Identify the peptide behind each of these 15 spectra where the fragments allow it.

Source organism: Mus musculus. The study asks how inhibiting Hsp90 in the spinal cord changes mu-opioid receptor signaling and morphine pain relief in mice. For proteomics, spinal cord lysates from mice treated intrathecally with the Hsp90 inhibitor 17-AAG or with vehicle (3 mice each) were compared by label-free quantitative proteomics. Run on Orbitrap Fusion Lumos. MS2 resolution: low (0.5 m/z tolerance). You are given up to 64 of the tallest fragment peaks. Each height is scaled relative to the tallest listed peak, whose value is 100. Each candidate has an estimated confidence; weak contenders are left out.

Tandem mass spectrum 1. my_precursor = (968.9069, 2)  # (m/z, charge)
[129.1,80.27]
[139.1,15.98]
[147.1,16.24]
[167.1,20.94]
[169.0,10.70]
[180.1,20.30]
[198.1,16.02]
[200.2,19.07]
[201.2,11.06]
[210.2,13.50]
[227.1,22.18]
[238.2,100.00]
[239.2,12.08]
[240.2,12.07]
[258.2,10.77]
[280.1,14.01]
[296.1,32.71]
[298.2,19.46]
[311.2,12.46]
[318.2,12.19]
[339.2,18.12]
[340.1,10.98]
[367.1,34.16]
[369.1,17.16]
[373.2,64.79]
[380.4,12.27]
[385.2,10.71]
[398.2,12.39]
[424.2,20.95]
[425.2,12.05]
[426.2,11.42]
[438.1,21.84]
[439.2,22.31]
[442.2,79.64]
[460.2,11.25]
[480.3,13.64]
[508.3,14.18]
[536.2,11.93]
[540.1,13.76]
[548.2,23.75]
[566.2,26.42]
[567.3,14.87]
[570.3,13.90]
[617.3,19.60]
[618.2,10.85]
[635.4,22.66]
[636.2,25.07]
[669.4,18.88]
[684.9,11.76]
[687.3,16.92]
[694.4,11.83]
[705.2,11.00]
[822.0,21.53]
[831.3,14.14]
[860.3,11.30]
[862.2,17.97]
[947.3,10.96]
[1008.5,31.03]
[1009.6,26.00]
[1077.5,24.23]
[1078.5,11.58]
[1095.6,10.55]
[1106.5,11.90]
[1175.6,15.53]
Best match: S[Phospho]PAEAKS[Phospho]PIEVKS[Phospho]PEK
Estimated confidence: high, 99%
Fragment annotation:
mz,ion
129.1,y1-H2O
147.1,y1
167.1,b2-H3PO4
238.2,b3-H3PO4
258.2,y2-H2O
318.2,b3-H2O
367.1,b4-H3PO4
373.2,y3
438.1,b5-H3PO4
442.2,y4-H3PO4
508.3,a5
536.2,b5
540.1,y4
566.2,b6-H3PO4
570.3,y5-H3PO4
636.2,a6
669.4,y6-H3PO4
831.3,b7
1008.5,y9-H3PO4
1106.5,y9
1175.6,y10-H3PO4

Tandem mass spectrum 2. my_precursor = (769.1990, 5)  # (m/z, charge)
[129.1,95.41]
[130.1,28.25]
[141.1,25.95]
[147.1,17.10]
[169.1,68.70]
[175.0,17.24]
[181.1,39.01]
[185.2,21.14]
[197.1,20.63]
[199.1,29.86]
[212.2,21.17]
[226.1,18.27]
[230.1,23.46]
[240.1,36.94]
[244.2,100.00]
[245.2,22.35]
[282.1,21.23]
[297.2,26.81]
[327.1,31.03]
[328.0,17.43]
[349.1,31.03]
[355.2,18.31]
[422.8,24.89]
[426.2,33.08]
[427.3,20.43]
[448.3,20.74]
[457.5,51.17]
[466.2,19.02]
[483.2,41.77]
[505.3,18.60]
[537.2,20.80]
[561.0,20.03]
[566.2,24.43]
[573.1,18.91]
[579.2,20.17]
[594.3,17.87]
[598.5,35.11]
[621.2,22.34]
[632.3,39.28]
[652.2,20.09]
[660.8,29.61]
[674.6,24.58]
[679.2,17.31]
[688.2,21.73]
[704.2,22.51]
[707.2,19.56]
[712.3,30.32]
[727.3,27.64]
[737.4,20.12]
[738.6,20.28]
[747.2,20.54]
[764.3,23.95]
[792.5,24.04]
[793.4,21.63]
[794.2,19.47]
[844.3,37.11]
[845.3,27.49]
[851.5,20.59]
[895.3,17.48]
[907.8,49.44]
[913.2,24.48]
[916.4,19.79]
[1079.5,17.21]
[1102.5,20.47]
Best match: unidentified

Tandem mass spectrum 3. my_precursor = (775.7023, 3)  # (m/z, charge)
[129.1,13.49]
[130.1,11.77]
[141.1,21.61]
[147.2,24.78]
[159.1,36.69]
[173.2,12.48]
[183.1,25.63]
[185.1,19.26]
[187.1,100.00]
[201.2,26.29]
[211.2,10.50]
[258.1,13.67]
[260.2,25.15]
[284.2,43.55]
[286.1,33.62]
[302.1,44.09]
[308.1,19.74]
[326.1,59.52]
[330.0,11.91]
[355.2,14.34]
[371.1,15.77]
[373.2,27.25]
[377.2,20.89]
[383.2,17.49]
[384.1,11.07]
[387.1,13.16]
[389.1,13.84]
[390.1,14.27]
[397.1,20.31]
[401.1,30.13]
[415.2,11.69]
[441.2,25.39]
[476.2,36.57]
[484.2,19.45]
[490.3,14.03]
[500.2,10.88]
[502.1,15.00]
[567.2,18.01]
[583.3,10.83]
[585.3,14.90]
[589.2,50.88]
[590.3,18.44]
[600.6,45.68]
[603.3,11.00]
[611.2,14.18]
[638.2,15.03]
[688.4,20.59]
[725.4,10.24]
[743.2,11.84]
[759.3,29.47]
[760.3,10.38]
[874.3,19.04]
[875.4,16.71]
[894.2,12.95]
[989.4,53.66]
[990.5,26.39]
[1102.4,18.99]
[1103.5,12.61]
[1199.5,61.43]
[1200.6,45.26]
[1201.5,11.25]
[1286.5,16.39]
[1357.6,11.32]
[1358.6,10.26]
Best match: GEVPCTVTTAS[Phospho]PLDDAVLSELK
Estimated confidence: very low, 30%
Alternative assignments: GEVPCT[Phospho]VTTASPLDDAVLSELK - very low, 25%; GEVPCTVT[Phospho]TASPLDDAVLSELK - very low, 25%; GEVPCTVTT[Phospho]ASPLDDAVLSELK - very low, 15%
These differ only in where the modification sits.
Fragment annotation (best match):
mz,ion
129.1,y1-H2O
147.2,y1
159.1,a2
187.1,b2
258.1,a3
260.2,y2
286.1,b3
355.2,a4
371.1,y3-H2O
383.2,b4
389.1,y3
476.2,y4
589.2,y5
590.3,y5 M+1
600.6,y11++
603.3,b12-H2O++
688.4,y6
743.2,precursor-H3PO4+++
759.3,y7
760.3,y7 M+1
874.3,y8
989.4,y9
990.5,y9 M+1
1102.4,y10
1103.5,y10 M+1
1199.5,y11
1200.6,y11 M+1

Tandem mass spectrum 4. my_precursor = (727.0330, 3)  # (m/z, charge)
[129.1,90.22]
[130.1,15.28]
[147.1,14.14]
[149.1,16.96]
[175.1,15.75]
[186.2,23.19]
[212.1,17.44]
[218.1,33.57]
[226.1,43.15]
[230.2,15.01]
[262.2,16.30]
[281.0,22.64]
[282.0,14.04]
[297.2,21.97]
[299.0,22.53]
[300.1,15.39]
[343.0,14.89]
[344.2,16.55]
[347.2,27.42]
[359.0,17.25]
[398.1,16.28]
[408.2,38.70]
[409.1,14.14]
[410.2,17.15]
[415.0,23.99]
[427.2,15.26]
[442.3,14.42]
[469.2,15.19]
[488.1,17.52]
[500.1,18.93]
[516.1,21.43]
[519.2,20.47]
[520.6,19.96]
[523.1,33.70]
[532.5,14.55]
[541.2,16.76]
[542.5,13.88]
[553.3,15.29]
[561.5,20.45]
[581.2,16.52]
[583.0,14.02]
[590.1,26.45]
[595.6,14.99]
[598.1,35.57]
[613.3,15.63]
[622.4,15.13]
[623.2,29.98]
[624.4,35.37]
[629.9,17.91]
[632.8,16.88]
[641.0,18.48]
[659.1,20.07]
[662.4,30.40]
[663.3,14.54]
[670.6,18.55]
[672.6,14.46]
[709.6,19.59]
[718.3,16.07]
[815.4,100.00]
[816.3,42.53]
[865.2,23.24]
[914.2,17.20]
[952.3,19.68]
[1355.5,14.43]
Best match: unidentified

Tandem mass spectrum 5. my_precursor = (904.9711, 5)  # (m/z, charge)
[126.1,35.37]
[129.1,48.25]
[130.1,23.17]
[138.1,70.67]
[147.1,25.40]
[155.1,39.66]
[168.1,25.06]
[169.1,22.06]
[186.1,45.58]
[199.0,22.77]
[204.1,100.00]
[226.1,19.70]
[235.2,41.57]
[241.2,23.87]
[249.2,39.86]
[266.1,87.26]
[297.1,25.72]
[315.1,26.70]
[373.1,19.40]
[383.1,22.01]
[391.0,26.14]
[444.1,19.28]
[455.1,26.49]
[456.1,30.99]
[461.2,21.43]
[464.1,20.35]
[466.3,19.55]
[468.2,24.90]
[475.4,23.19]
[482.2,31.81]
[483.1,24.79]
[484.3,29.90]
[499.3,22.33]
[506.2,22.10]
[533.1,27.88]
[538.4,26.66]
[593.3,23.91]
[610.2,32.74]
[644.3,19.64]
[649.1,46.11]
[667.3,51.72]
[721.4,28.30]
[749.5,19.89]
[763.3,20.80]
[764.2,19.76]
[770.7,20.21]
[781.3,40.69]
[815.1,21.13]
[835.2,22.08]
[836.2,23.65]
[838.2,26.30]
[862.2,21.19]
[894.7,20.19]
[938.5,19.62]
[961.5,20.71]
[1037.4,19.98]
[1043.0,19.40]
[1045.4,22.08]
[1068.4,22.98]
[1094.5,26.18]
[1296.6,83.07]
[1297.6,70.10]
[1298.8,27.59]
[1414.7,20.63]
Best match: none found

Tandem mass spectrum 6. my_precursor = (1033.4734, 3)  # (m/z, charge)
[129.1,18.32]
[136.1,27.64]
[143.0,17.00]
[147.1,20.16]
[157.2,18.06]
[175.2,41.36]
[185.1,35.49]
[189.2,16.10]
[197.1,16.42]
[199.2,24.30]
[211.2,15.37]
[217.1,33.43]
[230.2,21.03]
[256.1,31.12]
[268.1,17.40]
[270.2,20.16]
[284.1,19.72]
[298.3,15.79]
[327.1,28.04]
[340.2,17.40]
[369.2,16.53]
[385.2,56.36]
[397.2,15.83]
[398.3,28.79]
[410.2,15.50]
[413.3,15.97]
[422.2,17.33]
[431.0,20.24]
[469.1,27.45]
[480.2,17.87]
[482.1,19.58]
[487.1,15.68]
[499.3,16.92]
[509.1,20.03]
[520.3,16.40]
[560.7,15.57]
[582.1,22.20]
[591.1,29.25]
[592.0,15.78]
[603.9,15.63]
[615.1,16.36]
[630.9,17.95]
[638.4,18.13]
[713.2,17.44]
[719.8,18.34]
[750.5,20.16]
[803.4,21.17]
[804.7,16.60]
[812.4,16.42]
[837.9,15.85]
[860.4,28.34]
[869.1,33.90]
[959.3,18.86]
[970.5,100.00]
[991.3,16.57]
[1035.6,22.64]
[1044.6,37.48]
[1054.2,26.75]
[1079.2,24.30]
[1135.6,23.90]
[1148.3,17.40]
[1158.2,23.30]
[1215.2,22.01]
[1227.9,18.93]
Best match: no reliable match

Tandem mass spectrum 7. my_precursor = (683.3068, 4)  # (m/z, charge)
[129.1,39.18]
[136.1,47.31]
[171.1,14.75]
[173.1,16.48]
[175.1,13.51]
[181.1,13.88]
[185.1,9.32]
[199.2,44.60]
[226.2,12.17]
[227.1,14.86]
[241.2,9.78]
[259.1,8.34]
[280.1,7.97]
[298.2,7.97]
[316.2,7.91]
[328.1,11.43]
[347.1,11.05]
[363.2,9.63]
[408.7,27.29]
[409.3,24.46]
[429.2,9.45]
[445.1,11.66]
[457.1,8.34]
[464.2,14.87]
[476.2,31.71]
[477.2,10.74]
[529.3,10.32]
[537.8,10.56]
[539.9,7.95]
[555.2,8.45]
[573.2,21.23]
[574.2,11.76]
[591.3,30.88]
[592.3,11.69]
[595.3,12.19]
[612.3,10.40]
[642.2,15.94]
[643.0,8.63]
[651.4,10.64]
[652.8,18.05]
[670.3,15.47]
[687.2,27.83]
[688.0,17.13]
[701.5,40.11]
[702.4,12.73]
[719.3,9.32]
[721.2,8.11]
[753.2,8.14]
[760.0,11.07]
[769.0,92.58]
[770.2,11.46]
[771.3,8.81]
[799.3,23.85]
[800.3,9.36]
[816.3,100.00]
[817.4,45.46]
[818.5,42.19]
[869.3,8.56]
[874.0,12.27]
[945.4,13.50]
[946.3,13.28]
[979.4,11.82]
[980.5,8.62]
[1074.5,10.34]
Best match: LLKEGEEPTVYS[Phospho]DDEEPKDETAR
Estimated confidence: fairly high, 95%
Fragment annotation:
mz,ion
136.1,Y immonium
175.1,y1
199.2,a2
227.1,b2
347.1,y3
408.7,y7++
476.2,y4
477.2,y4 M+1
537.8,y9++
573.2,y5-H2O
591.3,y5
592.3,y5 M+1
595.3,y10++
652.8,y11++
670.3,b6
719.3,y6
769.0,y13-H3PO4++
799.3,b7 or y7-NH3
816.3,y7
817.4,y7 M+1
945.4,y8
979.4,b9-H2O
980.5,b9-H2O M+1
1074.5,y9

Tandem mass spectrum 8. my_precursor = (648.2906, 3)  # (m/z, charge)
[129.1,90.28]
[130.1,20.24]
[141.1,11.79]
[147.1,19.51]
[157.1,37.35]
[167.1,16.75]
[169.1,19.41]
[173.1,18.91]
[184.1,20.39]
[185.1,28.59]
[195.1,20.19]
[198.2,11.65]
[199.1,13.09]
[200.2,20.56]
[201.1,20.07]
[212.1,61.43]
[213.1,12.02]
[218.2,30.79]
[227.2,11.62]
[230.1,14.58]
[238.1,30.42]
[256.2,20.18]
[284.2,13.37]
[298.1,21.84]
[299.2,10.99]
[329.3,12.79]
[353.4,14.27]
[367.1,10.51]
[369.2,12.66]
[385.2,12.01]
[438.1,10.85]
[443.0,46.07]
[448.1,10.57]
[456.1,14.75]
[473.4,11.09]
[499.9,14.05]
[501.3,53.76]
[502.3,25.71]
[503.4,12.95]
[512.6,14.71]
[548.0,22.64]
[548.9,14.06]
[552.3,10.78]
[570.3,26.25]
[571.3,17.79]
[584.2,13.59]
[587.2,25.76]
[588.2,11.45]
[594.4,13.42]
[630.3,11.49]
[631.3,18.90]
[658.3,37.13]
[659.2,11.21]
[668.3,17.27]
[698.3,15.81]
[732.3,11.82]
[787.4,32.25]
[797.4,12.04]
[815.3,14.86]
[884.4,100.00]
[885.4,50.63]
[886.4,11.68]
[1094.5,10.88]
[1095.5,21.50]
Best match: SPAEAKS[Phospho]PAEVKS[Phospho]PGEAK
Estimated confidence: high, 99%
Fragment annotation:
mz,ion
129.1,y1-H2O
147.1,y1
157.1,a2
167.1,b2-H2O
185.1,b2
218.2,y2
238.1,b3-H2O
256.2,b3
385.2,b4
456.1,b5
501.3,y5
548.0,y11-H3PO4++ or y10++
570.3,y6-H3PO4
584.2,b6
631.3,y12-H3PO4++
668.3,y6
1095.5,y10

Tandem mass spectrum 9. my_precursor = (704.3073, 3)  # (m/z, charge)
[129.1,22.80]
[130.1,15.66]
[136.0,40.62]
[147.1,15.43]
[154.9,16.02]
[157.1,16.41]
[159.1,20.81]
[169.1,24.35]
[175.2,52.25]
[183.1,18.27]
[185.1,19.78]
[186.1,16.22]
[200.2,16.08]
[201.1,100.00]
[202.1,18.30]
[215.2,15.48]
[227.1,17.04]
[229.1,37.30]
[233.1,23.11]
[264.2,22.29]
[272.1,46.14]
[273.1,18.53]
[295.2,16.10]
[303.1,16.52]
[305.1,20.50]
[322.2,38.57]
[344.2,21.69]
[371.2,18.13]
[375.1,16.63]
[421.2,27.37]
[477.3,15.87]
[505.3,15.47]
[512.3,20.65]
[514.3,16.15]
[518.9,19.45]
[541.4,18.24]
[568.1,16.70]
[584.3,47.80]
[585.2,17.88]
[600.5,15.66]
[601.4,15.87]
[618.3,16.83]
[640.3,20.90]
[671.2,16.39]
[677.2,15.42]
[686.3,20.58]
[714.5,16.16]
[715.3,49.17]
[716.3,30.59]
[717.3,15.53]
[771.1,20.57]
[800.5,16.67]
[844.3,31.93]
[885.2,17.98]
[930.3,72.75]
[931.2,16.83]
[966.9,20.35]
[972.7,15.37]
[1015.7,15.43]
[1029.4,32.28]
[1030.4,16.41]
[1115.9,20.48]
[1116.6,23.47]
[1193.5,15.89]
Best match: unassigned

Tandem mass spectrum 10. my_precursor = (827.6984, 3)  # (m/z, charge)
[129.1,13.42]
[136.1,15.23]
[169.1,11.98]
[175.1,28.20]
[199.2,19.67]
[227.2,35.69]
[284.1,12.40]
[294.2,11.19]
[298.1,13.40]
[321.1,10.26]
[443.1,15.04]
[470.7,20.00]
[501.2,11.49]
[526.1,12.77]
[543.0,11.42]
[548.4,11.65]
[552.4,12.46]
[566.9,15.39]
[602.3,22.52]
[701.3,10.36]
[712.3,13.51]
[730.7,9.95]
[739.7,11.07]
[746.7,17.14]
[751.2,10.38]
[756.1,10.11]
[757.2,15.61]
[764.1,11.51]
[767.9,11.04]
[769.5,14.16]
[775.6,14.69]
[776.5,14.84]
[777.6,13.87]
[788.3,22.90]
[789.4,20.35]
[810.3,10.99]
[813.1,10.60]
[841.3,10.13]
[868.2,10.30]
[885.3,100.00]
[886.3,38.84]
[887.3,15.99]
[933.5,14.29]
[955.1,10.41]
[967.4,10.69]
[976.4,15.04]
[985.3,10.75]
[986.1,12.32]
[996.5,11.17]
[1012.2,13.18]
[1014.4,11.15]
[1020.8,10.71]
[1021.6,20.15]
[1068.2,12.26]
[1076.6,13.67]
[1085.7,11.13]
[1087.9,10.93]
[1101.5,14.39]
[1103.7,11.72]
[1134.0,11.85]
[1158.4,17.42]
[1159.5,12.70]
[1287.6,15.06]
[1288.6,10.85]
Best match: AT[Phospho]PEASGSGEKVEGSEPSVTYYR
Estimated confidence: low, 50%
Alternative assignments: ATPEASGS[Phospho]GEKVEGSEPSVTYYR - very low, 25%; ATPEAS[Phospho]GSGEKVEGSEPSVTYYR - very low, 20%
These differ only in where the modification sits.
Fragment annotation (best match):
mz,ion
136.1,Y immonium
175.1,y1
321.1,y2-NH3
501.2,y3
548.4,b11++
602.3,y4
701.3,y5
788.3,y6
885.3,y7
886.3,y7 M+1
967.4,b10
1014.4,y8
1101.5,y9
1158.4,y10
1159.5,y10 M+1
1287.6,y11
1288.6,y11 M+1

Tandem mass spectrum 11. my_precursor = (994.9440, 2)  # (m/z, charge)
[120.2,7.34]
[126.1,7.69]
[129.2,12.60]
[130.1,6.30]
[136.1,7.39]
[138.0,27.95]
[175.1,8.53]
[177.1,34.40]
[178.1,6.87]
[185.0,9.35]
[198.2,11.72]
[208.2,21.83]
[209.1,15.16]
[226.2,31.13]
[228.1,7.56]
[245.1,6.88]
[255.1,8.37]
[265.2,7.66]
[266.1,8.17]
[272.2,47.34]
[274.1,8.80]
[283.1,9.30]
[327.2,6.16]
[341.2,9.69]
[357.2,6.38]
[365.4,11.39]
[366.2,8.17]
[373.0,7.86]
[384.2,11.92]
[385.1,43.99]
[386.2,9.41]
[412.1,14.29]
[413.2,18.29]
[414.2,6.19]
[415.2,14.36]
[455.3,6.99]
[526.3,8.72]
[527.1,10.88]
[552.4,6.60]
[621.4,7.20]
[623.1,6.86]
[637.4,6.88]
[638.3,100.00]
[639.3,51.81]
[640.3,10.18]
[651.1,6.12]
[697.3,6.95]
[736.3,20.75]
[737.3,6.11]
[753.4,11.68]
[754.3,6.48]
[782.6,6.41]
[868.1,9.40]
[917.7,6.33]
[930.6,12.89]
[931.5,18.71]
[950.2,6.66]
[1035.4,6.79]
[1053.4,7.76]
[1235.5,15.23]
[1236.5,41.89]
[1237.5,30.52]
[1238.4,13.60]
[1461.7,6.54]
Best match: QPGFPQPSPSDDPSLS[Phospho]PR
Estimated confidence: fairly high, 95%
Fragment annotation:
mz,ion
120.2,F immonium
175.1,y1
198.2,a2
208.2,b2-H2O
226.2,b2
255.1,a3 or y2-NH3
265.2,b3-H2O
266.1,b3-NH3
272.2,y2
283.1,b3
341.2,y3-H3PO4
412.1,b4-H2O
413.2,b4-NH3
414.2,b4-NH3 M+1
527.1,b5 or y9++
552.4,y4
621.4,y5-H2O
637.4,b6-H2O
638.3,y6-H3PO4 or b6-NH3
639.3,y5
640.3,y5 M+1
736.3,y6
737.3,y6 M+1
753.4,y7-H3PO4
754.3,y7-H3PO4 M+1
1035.4,y9-H2O
1053.4,y9
1235.5,b12-H2O
1236.5,y12-H3PO4
1237.5,y11
1238.4,y11 M+1
1461.7,y14-H3PO4

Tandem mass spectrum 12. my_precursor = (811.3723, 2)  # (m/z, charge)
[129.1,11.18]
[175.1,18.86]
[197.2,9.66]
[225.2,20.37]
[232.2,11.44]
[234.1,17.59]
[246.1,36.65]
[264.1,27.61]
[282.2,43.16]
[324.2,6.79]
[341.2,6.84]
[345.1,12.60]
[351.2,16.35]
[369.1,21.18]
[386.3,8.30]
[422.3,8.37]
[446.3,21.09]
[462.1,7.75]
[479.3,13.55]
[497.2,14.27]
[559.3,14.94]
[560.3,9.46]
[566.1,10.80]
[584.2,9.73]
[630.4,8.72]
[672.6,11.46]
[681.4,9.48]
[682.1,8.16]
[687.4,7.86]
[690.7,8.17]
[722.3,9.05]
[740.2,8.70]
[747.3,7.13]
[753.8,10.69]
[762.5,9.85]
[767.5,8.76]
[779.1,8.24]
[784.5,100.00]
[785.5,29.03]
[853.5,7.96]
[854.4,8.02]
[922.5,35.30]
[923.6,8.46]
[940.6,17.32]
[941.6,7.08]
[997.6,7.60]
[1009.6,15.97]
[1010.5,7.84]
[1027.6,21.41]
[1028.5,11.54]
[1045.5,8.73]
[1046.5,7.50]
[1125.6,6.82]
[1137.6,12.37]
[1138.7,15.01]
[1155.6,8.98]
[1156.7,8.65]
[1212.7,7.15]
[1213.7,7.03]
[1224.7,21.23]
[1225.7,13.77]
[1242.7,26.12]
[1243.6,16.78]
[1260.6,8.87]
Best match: GSHSQSSS[Phospho]PGALTLGR
Estimated confidence: medium, 75%
Alternative assignments: GSHSQSS[Phospho]SPGALTLGR - very low, 20%
These differ only in where the modification sits.
Fragment annotation (best match):
mz,ion
175.1,y1
232.2,y2
264.1,b3-H2O
282.2,b3
341.2,a4
345.1,y3
351.2,b4-H2O
369.1,b4
446.3,y4
479.3,b5-H2O
497.2,b5
559.3,y5
584.2,b6
630.4,y6
687.4,y7
762.5,precursor-H3PO4++
767.5,y8-NH3
784.5,y8
785.5,y8 M+1
853.5,y9-H3PO4
940.6,y10-H3PO4
941.6,y10-H3PO4 M+1
1027.6,y11-H3PO4
1028.5,y11-H3PO4 M+1
1125.6,y11
1155.6,y12-H3PO4
1242.7,y13-H3PO4
1243.6,y13-H3PO4 M+1

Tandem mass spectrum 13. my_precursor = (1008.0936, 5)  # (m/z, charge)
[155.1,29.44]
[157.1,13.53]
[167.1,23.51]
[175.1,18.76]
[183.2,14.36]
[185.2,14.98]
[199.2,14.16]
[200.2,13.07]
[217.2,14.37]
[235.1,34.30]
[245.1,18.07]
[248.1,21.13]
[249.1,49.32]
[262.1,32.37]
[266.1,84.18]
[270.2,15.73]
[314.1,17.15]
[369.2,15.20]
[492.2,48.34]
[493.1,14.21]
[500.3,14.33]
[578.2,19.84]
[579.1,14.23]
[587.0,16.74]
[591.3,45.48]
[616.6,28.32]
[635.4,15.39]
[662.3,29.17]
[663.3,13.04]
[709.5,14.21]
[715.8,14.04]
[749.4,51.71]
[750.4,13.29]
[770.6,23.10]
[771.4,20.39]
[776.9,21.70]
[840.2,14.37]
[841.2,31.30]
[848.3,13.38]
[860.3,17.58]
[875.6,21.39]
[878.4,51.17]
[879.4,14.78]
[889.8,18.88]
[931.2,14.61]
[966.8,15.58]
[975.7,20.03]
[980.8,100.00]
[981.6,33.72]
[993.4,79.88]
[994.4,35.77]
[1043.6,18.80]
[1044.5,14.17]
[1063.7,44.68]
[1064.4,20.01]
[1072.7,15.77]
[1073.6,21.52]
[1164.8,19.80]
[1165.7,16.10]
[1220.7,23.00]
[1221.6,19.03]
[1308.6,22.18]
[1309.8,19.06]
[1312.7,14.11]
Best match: unidentified

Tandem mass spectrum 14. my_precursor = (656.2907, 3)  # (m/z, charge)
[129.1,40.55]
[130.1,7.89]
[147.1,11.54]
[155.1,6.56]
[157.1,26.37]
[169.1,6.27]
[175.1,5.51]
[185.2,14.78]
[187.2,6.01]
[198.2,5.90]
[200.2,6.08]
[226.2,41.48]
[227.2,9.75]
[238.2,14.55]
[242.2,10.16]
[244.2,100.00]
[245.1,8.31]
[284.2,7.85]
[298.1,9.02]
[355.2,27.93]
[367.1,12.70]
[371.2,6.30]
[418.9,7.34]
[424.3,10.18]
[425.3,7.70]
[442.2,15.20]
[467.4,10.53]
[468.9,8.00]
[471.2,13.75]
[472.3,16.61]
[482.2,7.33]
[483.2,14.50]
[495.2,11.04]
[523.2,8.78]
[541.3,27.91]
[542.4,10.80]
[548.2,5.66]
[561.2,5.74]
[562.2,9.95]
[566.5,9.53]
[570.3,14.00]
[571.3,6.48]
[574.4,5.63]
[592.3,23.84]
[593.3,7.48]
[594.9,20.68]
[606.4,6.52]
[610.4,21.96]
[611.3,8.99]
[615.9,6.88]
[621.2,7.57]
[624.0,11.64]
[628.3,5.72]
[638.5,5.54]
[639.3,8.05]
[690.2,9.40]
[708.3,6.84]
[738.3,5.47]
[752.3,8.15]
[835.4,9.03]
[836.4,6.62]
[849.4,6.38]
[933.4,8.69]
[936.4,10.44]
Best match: SPGEAKS[Phospho]PAEPKS[Phospho]PAEPK
Estimated confidence: high, 99%
Fragment annotation:
mz,ion
129.1,y1-H2O
147.1,y1
157.1,a2
185.2,b2
187.2,y3++
226.2,y2-H2O
242.2,b3
244.2,y2
371.2,b4
424.3,b5-H2O
442.2,b5
467.4,y8++
468.9,b10-H3PO4++
541.3,y5
566.5,b11++
570.3,b6
571.3,b6 M+1
610.4,y6-H3PO4
611.3,y6-H3PO4 M+1
615.9,y11++
624.0,precursor-H3PO4+++
639.3,b7-H3PO4
708.3,y6
933.4,y8
936.4,b10-H3PO4

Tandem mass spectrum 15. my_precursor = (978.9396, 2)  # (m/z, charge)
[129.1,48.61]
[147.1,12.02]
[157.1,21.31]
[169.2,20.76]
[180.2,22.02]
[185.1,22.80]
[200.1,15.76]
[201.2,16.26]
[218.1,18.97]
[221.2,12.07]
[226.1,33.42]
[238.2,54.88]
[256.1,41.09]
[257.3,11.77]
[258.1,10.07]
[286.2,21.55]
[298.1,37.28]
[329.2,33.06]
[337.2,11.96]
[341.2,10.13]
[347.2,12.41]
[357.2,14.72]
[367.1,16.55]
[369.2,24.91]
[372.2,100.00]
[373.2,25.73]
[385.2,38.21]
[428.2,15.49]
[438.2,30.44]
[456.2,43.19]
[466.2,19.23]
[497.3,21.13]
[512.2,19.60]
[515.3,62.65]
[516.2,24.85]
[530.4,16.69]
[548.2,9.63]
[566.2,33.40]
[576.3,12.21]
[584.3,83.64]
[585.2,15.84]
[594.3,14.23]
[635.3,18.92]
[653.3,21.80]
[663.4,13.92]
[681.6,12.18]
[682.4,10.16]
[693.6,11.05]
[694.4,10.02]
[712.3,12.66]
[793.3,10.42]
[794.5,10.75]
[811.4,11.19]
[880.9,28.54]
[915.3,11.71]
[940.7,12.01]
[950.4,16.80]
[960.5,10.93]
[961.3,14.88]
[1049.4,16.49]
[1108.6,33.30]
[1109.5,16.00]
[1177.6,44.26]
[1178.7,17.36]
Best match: SPAEAKS[Phospho]PAEVKS[Phospho]PAEAK
Estimated confidence: high, 99%
Fragment annotation:
mz,ion
129.1,y1-H2O
147.1,y1
157.1,a2
185.1,b2
200.1,y2-H2O
201.2,y2-NH3
218.1,y2
238.2,b3-H2O
256.1,b3
329.2,y3-H2O
347.2,y3
357.2,a4
367.1,b4-H2O
385.2,b4
428.2,a5
438.2,b5-H2O
456.2,b5
497.3,y5-H2O
515.3,y5
516.2,y5 M+1
566.2,b6-H2O
584.3,b6
585.2,b6 M+1
653.3,b7-H3PO4
712.3,y7-H3PO4
793.3,y7-NH3
811.4,y8-H3PO4
950.4,b10-H3PO4
1108.6,y11-H3PO4
1109.5,y10
1177.6,b12-H3PO4
1178.7,b12-H3PO4 M+1